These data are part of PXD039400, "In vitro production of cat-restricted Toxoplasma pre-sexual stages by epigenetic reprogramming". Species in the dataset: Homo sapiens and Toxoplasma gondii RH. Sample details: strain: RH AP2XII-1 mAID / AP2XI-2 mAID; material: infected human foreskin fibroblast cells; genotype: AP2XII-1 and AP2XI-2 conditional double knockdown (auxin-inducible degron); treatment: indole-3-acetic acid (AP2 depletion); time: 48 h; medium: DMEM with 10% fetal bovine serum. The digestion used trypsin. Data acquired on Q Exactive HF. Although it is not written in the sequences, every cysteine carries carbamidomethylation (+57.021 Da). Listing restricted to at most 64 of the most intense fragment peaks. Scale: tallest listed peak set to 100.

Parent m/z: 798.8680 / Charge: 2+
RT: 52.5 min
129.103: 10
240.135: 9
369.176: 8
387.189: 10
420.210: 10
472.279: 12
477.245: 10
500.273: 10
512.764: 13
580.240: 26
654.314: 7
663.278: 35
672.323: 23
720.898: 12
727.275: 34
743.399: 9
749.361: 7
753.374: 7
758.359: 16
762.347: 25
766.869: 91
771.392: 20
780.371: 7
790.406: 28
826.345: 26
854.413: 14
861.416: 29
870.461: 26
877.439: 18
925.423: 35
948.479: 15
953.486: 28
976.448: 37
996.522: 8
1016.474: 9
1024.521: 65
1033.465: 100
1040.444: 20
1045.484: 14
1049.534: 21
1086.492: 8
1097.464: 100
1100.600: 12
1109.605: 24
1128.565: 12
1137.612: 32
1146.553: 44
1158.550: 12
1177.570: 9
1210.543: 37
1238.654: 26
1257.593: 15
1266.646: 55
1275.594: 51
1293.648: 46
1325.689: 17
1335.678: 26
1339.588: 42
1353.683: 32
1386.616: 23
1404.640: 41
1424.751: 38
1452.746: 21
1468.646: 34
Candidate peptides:
1) KEEIGDVVM[Oxidation]CSEGK (0.99)
Calculated mass: 1595.7171 Da | Intensity explained: 60% | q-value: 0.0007
Marked peaks: 1033.465 is y10-CH4SO, 1097.464 is y10, 766.869 is p-CH4SO(2+), 1275.594 is y12-CH4SO, 1146.553 is y11-CH4SO, 1339.588 is y12, 1404.640 is y13-CH4SO, 1210.543 is y11, 976.448 is y9-CH4SO, 925.423 is y8, 663.278 is y6-CH4SO, 1468.646 is y13, 727.275 is y6, 861.416 is y8-CH4SO, 870.461 is b8, 826.345 is y7, 580.240 is y5, 762.347 is y7-CH4SO, 672.323 is b6, 1386.616 is b13-CH4SO, 1040.444 is y9, 771.392 is b7, 472.279 is a4, 420.210 is y4, 500.273 is b4, 387.189 is b3, 129.103 is y1-H2O, 743.399 is a7, 240.135 is b2-H2O, 369.176 is b3-H2O, 753.374 is b7-H2O, 654.314 is b6-H2O